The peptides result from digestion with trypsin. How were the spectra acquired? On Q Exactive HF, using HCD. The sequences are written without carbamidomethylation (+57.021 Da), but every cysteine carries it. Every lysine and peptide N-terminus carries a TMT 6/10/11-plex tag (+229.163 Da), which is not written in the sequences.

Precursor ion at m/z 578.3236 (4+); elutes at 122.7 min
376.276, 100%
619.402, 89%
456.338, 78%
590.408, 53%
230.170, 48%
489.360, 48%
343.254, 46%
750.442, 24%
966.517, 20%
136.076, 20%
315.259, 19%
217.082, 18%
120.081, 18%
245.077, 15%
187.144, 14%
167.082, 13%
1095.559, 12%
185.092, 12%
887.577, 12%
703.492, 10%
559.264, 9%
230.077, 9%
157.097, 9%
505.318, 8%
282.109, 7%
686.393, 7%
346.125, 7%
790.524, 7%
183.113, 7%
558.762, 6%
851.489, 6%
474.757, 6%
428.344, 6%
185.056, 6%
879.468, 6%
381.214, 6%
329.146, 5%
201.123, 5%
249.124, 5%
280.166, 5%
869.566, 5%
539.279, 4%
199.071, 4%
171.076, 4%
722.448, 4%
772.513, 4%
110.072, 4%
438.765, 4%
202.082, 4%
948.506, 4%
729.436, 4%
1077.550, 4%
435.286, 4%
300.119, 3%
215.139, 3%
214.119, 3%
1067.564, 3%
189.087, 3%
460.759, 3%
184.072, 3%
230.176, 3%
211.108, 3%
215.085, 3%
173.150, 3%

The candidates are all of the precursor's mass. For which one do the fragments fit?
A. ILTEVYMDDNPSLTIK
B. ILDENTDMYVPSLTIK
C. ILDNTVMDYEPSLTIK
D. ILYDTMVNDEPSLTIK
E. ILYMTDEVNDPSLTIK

Answer: E

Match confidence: confident, 99%
Assignments:
| m/z | ion |
|---|---|
| 136.076 | imm Y |
| 157.097 | int. PS-CO |
| 167.082 | int. PS-H2O |
| 183.113 | int. SL-H2O |
| 185.092 | int. PS |
| 187.144 | int. LT-CO |
| 189.087 | int. TD-CO |
| 199.071 | int. TD-H2O |
| 201.123 | int. SL |
| 202.082 | int. ND-CO |
| 214.119 | int. VN |
| 215.139 | int. LT |
| 217.082 | int. TD |
| 230.077 | int. ND |
| 230.170 | tag ion |
| 245.077 | int. DE |
| 282.109 | int. DPS-H2O |
| 300.119 | int. DPS |
| 315.259 | a1 |
| 329.146 | int. VND |
| 343.254 | b1 |
| 346.125 | int. TDE |
| 376.276 | y1 |
| 428.344 | a2 |
| 435.286 | y6-H2O^2 |
| 456.338 | b2 |
| 489.360 | y2 |
| 590.408 | y3 |
| 619.402 | b3 |
| 703.492 | y4 |
| 722.448 | a4 |
| 750.442 | b4 |
| 772.513 | y5-H2O |
| 790.524 | y5 |
| 851.489 | b5 |
| 869.566 | y6-H2O |
| 887.577 | y6 |
| 948.506 | b6-H2O |
| 966.517 | b6 |
| 1067.564 | a7 |
| 1077.550 | b7-H2O |
| 1095.559 | b7 |